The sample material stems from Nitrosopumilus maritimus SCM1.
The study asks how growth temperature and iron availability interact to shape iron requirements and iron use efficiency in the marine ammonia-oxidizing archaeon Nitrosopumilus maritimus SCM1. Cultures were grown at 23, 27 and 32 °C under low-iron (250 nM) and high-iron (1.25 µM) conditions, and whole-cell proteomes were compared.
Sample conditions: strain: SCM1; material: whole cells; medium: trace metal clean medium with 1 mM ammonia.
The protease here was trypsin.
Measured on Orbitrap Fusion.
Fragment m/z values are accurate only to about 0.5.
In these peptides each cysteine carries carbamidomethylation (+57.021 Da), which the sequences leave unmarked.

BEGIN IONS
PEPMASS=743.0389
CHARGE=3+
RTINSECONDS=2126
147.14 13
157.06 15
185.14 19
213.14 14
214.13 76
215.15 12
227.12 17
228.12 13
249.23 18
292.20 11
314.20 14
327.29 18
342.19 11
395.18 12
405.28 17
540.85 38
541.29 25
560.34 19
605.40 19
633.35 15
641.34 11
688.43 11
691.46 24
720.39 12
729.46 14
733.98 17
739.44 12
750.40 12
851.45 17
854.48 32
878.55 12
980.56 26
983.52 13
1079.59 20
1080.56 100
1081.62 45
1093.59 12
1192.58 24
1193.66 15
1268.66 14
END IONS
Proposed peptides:
1) VNIPDTVGYSTPEYMAQITK	firm
Mods: none
Chemical formula: C99H155N23O33S
Monoisotopic mass: 2226.0878 Da
Backbone bonds with an ion: 10 of 19
Measured neutral mass: 2226.095 Da
Matched peaks:
y(9): 1080.56
b(2): 214.13
y(9) isotope: 1081.62
y(9)++: 540.85
y(7): 854.48
y(6): 691.46
y(5): 560.34
b(3): 327.29
y(11): 1268.66
y(8): 983.52
y(1): 147.14
b(7): 739.44